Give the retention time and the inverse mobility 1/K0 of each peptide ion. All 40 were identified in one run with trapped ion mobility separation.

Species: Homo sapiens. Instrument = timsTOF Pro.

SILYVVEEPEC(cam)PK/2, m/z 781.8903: 60.3 min, 1/K0 1.087
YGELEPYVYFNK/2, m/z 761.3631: 67.5 min, 1/K0 1.023
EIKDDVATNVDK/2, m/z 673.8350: 27.7 min, 1/K0 0.935
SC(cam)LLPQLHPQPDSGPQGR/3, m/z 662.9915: 48.4 min, 1/K0 0.874
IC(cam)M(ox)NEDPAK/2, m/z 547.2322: 16.5 min, 1/K0 0.852
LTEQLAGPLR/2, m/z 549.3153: 44.8 min, 1/K0 0.876
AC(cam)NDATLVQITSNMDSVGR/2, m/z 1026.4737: 67.9 min, 1/K0 1.172
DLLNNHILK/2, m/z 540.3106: 47.0 min, 1/K0 0.870
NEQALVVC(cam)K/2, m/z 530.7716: 28.4 min, 1/K0 0.858
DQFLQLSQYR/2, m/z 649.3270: 60.1 min, 1/K0 0.940
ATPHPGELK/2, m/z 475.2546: 14.9 min, 1/K0 0.825
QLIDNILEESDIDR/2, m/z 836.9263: 78.2 min, 1/K0 1.051
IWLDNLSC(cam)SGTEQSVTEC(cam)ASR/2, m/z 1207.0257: 65.8 min, 1/K0 1.257
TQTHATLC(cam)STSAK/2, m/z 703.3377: 12.9 min, 1/K0 0.992
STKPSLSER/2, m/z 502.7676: 10.0 min, 1/K0 0.842
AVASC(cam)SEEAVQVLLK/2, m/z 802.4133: 63.7 min, 1/K0 1.053
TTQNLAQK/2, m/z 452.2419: 1.2 min, 1/K0 0.793
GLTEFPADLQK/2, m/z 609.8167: 54.5 min, 1/K0 0.921
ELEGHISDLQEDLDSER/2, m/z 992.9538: 55.5 min, 1/K0 1.147
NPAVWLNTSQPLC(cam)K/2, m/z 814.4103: 58.7 min, 1/K0 1.064
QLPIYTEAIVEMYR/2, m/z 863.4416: 86.5 min, 1/K0 1.084
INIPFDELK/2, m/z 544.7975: 68.1 min, 1/K0 0.893
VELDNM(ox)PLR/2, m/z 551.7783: 37.5 min, 1/K0 0.858
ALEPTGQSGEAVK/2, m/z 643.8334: 26.6 min, 1/K0 0.950
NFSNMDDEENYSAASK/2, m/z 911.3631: 39.0 min, 1/K0 1.081
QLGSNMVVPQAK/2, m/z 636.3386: 41.2 min, 1/K0 0.937
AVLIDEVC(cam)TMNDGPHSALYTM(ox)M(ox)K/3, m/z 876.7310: 66.2 min, 1/K0 0.968
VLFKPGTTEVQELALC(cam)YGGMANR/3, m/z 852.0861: 76.8 min, 1/K0 0.961
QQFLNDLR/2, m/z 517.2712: 45.0 min, 1/K0 0.880
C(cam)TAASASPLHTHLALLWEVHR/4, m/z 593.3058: 60.6 min, 1/K0 0.885
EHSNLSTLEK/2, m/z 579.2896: 19.5 min, 1/K0 0.873
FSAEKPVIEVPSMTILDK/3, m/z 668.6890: 75.4 min, 1/K0 0.847
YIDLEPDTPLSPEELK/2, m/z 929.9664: 74.7 min, 1/K0 1.110
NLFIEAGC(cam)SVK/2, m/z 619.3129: 51.5 min, 1/K0 0.935
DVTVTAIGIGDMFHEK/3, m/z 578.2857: 75.9 min, 1/K0 0.905
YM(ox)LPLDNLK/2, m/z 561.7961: 59.2 min, 1/K0 0.902
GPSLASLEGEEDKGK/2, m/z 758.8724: 37.8 min, 1/K0 1.062
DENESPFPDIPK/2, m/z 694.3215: 59.5 min, 1/K0 0.960
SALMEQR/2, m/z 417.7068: 22.9 min, 1/K0 0.773
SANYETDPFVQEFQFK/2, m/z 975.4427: 78.9 min, 1/K0 1.132